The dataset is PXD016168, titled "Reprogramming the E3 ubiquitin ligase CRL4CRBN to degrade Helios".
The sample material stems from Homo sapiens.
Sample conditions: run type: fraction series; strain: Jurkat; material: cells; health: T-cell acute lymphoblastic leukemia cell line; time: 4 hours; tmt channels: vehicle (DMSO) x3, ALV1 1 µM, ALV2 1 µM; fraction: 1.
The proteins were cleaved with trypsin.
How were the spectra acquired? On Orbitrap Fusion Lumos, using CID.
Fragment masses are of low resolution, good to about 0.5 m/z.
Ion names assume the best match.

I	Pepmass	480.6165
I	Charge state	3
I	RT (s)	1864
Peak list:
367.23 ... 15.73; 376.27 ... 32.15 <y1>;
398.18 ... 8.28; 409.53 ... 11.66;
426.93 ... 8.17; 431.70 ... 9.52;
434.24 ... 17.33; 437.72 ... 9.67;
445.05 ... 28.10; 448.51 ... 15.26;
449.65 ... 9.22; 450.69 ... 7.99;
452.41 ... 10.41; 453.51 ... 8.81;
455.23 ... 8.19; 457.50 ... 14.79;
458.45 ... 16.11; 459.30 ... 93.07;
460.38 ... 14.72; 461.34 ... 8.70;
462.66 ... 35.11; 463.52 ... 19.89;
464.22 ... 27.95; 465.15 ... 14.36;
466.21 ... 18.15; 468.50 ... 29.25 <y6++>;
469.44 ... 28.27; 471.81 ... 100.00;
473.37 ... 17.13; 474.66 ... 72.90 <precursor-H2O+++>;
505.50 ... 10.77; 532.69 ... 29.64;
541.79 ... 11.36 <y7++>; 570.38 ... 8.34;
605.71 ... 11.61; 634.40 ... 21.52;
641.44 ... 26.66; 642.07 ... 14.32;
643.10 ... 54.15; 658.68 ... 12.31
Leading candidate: (+229.16)-QM(+15.99)ALFLDK(+229.16)
Conf.: more likely than not
Lower-ranked matches: none